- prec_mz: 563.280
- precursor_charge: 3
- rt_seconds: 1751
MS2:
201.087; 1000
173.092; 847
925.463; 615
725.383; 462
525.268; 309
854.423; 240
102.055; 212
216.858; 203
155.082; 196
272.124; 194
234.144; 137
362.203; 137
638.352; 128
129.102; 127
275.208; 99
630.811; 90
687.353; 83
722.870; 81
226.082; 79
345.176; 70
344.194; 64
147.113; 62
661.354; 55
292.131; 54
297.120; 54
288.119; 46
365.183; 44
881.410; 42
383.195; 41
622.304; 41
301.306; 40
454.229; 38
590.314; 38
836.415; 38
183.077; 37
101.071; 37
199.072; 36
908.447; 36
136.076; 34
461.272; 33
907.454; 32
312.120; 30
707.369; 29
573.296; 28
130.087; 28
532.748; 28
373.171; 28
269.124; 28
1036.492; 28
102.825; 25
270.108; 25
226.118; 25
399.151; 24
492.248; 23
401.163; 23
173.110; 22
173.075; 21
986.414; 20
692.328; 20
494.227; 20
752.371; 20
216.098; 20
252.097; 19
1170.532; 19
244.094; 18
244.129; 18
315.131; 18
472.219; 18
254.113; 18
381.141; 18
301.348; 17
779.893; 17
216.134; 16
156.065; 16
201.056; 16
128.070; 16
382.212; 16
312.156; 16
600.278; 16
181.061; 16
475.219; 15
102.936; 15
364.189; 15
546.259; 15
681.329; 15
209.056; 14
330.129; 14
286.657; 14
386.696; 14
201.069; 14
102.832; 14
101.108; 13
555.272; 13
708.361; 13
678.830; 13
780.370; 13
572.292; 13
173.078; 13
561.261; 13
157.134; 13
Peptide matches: {"ENAIDRAEQAEADKK": "50%", "ENALDRAEQAEADKK": "50%"}
The sequence fits with Ile and with Leu.
Neutral mass: 1686.818 Da
Explained peaks (first sequence):
* 101.07 = imm. Q
* 101.11 = imm. K
* 102.06 = a1
* 129.10 = y1-18
* 130.09 = y1-17
* 147.11 = y1
* 216.10 = a2
* 226.08 = b2-18
* 244.09 = b2
* 275.21 = y2
* 286.66 = y5-18^2+
* 297.12 = b3-18
* 315.13 = b3
* 386.70 = y7-17^2+
* 461.27 = y4
* 573.30 = y10^2+
* 590.31 = y5
* 622.30 = y11-17^2+
* 630.81 = y11^2+
* 661.35 = y6
* 681.33 = b6-18
* 687.35 = y12^2+
* 722.87 = y13^2+
* 752.37 = b7-18
* 779.89 = y14^2+
* 881.41 = b8-18

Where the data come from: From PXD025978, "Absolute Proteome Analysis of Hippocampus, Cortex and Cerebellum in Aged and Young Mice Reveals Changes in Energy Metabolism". Biological source: Mus musculus. Proteolysis: trypsin. Instrument: Q Exactive HF (fragmentation by HCD).